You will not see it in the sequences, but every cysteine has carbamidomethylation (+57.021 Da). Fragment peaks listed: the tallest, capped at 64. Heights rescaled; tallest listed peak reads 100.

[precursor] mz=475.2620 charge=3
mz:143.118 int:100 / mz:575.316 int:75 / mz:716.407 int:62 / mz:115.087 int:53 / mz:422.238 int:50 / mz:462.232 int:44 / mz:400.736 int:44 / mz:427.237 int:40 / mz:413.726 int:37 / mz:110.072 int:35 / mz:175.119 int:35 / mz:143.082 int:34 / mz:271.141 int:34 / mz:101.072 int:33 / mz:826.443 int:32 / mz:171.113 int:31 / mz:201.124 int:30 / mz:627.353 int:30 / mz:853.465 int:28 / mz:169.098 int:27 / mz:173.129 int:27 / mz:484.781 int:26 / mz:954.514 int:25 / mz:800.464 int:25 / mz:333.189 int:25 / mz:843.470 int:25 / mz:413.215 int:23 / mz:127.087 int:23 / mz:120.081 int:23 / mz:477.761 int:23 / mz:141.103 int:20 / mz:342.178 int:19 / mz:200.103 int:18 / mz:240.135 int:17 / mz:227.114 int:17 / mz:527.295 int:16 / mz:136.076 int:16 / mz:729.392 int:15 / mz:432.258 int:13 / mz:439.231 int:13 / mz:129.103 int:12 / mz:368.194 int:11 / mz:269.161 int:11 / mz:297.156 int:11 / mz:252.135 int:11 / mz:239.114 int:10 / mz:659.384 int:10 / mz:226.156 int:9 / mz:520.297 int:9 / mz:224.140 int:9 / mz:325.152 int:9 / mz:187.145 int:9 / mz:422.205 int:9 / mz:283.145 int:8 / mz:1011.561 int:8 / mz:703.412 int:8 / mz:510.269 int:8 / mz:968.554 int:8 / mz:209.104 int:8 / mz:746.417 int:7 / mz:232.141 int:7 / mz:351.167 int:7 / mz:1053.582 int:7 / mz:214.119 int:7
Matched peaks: y1 +R (175.119), y3 +SA (333.189), y4 +E (462.232), y5 +L (575.316), y6 +K[Carbamyl] (746.417), y7 +P (843.470), y7^2+ (422.238), y9 +PA (1011.561), b2 +AA (143.082), b3 +Q (271.141), b4 +A (342.178), b5 +A (413.215), b6 +P (510.269), y6-17 (729.392), y7-17 (826.443), y7-17^2+ (413.726), b4-17 (325.152), a2 (115.087), internal AAP (240.135), internal QAAP (368.194), immonium Q (101.072)
Best hit: AAQAAPAPK[Carbamyl]LESAR (fairly confident, 90%)
Modifications: carbamylation on K9
Calculated mass: 1422.7579 Da
Precursor error: +4.4 ppm
Share of listed intensity explained: 40%
Cleavages seen: 11 of 13

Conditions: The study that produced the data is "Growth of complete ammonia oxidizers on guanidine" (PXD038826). Species: Candidatus Nitrospira inopinata. Digestion protease: trypsin. Instrument used: Q Exactive HF. Fragmentation used: HCD.